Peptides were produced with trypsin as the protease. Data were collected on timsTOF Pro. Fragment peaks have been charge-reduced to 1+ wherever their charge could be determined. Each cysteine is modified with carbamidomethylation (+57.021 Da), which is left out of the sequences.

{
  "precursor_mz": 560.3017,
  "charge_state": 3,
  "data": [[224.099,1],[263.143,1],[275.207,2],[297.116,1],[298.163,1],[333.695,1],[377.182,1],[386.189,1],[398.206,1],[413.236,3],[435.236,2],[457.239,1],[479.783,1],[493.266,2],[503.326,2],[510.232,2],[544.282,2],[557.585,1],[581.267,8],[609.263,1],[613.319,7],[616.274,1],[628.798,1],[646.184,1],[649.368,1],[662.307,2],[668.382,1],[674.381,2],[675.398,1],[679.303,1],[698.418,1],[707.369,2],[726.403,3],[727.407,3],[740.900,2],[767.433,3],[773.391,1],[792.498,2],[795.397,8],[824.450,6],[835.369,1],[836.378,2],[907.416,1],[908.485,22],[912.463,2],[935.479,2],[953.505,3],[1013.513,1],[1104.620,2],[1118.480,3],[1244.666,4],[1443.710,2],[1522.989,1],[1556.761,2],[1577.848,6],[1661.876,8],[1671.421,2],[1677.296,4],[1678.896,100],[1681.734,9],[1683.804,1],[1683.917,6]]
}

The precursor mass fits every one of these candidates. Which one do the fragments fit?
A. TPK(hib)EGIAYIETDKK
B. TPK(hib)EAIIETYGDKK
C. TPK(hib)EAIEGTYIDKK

C, which is TPK(hib)EAIEGTYIDKK. Match counts for b and y ions: 4 for A, 7 for B and 13 for C.

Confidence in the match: probable, 85%
Peaks accounted for: 1678.896 = prec | 613.319 = b5 | 824.450 = y7 | 1577.848 = y13 | 953.505 = y8 | 767.433 = y6 | 726.403 = b6 | 413.236 = b3 | 503.326 = y4 | 912.463 = b8 | 740.900 = y12^2 | 275.207 = y2 | 935.479 = y8-18 | 1013.513 = b9 | 333.695 = y5^2 | 298.163 = b5-18^2